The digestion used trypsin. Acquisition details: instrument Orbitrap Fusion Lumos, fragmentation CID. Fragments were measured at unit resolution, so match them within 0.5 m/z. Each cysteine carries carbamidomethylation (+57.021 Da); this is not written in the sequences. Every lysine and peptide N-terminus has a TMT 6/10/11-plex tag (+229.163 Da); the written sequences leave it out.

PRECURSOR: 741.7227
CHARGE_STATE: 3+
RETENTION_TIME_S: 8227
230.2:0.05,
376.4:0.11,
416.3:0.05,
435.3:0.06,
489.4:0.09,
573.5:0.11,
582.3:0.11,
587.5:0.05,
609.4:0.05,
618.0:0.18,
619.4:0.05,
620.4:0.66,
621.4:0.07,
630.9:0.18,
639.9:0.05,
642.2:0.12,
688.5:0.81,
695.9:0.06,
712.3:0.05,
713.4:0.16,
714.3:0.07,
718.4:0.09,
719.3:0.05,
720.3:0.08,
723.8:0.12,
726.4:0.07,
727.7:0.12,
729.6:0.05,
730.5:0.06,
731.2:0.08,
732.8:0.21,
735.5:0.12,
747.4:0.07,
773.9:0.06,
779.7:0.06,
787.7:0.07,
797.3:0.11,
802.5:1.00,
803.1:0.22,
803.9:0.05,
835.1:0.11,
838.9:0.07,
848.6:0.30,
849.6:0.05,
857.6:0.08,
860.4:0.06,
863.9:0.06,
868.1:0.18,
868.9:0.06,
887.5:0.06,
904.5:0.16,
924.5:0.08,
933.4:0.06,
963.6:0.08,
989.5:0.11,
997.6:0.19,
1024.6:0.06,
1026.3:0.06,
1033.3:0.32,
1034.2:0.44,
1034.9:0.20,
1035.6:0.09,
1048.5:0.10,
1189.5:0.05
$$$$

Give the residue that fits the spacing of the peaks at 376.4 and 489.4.
Difference 113.0, in line with leucine or isoleucine (L/I) (residue mass 113.1).

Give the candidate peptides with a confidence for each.
* WMAEIERDDIDMLK | 0.99

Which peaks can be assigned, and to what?
376.4: y1
416.3: b1
489.4: y2
573.5: b7 2+
618.0: y8 2+
620.4: y3
621.4: y3 iso1
630.9: b8 2+
688.5: b9 2+
718.4: y4-NH3
719.3: y4-NH3 iso1
735.5: y4
747.4: b4
802.5: b11 2+
838.9: y12 2+
848.6: y5
849.6: y5 iso1
860.4: b5
868.1: b12 2+
904.5: y13 2+
924.5: b13 2+
963.6: y6
989.5: b6

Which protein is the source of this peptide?
Protein lin-52 homolog (LIN52, Q52LA3), residues 57 to 70.

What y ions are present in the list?
y1, y2, y3, y4, y5, y6, y8, y12 and y13.

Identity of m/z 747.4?
The peak at m/z 747.4 comes from b4, that is, the first 4 residues (WMAE), charge 1+.

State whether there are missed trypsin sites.
The peptide has 1, after R7.